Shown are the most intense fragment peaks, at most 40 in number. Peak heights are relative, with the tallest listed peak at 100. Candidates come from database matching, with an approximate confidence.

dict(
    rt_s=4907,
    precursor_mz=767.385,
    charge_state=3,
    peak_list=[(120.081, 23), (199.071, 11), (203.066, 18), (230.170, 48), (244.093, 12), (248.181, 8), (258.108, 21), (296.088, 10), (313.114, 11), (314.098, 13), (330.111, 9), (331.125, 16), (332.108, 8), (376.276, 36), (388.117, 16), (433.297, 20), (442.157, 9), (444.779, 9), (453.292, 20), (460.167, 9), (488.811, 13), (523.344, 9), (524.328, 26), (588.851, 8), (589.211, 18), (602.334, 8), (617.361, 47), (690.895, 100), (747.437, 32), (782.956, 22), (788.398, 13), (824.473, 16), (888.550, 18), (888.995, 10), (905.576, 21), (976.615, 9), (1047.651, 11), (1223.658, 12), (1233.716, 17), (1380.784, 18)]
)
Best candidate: (ac)-SSDQEM(ox)AIFGEAAPYLRK(tmt)
Confidence: secure
Alternatives: -
Molecular formula: C98[13C]4H159N24[15N]O33S
Cleavages seen: 12 of 17
Observed mass: 2299.133 Da
Order taken from the database: S1-D3, P14-R17
Peaks accounted for:
immonium F: 120.081
b2-H2O: 199.071
SD internal: 203.066
cleaved tag: 230.170
DQ internal: 244.093
QE internal: 258.108
SDQ-H2O internal: 313.114
b3-H2O: 314.098
SDQ internal: 331.125
b3: 332.108
y1: 376.276
b4-H2O: 442.157
y5-NH3++: 444.779
y5++: 453.292
b4: 460.167
y6++: 488.811
y7++: 524.328
y8++: 588.851
b5: 589.211
y9++: 617.361
y10++: 690.895
y11++: 747.437
y12++: 782.956
y5-NH3: 888.550
y5: 905.576
y6: 976.615
y7: 1047.651
y9: 1233.716
y10: 1380.784

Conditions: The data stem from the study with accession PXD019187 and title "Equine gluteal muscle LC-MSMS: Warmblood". The origin of the sample is Equus caballus. Sample details: strain: Warmblood; material: gluteus medius muscle; mixed groups: myofibrillar myopathy and control horses in one TMT10 set; extract: RIPA buffer protein extract, tryptic peptides. Proteolysis: trypsin. Instrument for these spectra: Q Exactive HF.